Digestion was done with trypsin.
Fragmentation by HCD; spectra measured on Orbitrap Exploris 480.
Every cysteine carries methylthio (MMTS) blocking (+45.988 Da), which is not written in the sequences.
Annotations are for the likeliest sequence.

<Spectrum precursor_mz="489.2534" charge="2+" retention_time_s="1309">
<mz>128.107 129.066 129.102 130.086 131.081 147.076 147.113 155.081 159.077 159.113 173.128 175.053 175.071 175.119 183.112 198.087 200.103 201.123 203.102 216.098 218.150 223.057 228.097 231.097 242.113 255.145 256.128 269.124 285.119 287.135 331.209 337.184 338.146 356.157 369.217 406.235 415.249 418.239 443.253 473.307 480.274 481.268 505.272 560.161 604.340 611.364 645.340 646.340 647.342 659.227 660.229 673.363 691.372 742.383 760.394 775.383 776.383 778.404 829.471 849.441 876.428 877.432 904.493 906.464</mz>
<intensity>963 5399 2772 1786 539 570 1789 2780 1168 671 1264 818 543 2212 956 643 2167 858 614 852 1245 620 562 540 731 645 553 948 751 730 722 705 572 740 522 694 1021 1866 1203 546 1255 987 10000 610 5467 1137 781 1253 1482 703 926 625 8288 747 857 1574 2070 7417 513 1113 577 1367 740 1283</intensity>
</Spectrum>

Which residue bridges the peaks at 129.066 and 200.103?
A gap of 71.037 fits alanine (A), residue mass 71.037.

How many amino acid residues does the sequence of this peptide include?
Residue count: 11.

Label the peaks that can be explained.
175.119 (y1), 331.209 (y3), 418.239 (y4), 505.272 (y5), 604.340 (y6), 691.372 (y7), 778.404 (y8), 849.441 (y9), 906.464 (y10), 129.066 (b2), 200.103 (b3), 287.135 (b4), 673.363 (y7-H2O), 337.184 (y7-H2O^2), 760.394 (y8-H2O), 269.124 (b4-H2O), 356.157 (b5-H2O), 131.081 (int AS-CO), 147.076 (int SS-CO), 159.077 (int AS), 175.071 (int SS), 198.087 (int GAS-H2O), 216.098 (int GAS)

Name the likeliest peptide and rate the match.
{"AGASSVSSGVR": "very strong"}

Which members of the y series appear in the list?
y1, y3, y4, y5, y6, y7, y8, y9 and y10.